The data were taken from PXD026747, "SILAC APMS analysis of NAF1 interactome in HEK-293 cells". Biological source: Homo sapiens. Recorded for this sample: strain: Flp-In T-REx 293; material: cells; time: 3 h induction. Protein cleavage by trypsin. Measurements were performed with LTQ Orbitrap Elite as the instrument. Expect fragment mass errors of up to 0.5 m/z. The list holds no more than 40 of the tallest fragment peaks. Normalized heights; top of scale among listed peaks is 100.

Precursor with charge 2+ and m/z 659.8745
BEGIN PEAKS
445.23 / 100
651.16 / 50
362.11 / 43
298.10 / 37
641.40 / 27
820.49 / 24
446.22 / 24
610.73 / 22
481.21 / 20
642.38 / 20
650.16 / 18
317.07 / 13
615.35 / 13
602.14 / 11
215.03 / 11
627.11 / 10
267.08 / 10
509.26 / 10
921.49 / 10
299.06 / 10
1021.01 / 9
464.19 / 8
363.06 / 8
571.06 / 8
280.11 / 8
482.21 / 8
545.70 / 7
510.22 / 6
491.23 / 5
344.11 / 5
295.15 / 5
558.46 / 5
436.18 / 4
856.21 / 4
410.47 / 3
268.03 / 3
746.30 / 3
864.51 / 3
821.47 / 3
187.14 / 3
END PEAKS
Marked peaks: 362.11 is y6++ | 820.49 is y7 +P | 921.49 is y8 +T | 464.19 is y4-NH3 | 558.46 is y10-H2O++ | 481.21 is y4 or b5-H2O | 651.16 is precursor-H2O++
Assignment: QGIVTPIEAQTR[Label:13C(6)] (prob. 0.99)
Modified residues: a heavy SILAC label on R12 | Elemental formula: C50[13C]6H97N17O19 | Calculated mass: 1317.7348 Da | Precursor mass error: -0.3 ppm | Organism: Homo sapiens